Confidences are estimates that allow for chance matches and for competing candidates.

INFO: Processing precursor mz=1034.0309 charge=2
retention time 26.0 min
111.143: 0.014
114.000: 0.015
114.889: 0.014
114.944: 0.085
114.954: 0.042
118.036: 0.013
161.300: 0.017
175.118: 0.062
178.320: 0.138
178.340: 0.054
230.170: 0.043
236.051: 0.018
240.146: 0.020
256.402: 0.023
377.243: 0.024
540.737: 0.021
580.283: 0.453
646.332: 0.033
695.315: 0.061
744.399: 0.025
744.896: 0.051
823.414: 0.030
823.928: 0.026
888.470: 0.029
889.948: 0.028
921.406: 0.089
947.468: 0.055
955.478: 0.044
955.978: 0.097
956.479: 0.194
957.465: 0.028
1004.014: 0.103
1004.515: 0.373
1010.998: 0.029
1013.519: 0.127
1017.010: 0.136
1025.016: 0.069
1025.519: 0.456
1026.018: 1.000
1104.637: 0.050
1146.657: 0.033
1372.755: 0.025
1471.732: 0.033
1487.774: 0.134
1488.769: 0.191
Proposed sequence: IFGSNK(+229.16)NRPEDYQGGR, 80%; or another sequence or form, 20%
Precursor neutral mass: 2066.047 Da
Fragment assignments: 175.118 y(1)+ | 580.283 y(5)+ | 695.315 y(6)+ | 921.406 y(8)+ | 1146.657 b(8)+ | 1372.755 b(10)+ | 1487.774 b(11)+ | 744.399 b(11)++ | 889.948 b(13)++ | 823.414 y(12)-NH3++ | 1025.016 precursor-H2O++ | 1025.519 precursor-NH3++ | 230.170 intact tag | 1026.018 precursor-NH3++ isotope | 1488.769 b(11)+ isotope

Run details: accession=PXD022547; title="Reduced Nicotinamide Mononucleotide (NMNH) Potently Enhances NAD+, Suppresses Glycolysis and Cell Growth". Sample species: Homo sapiens. Experimental condition: material: cultured cells. Digestion of the proteins employed trypsin. MS2 spectra: HCD, acquired on Orbitrap Fusion Lumos.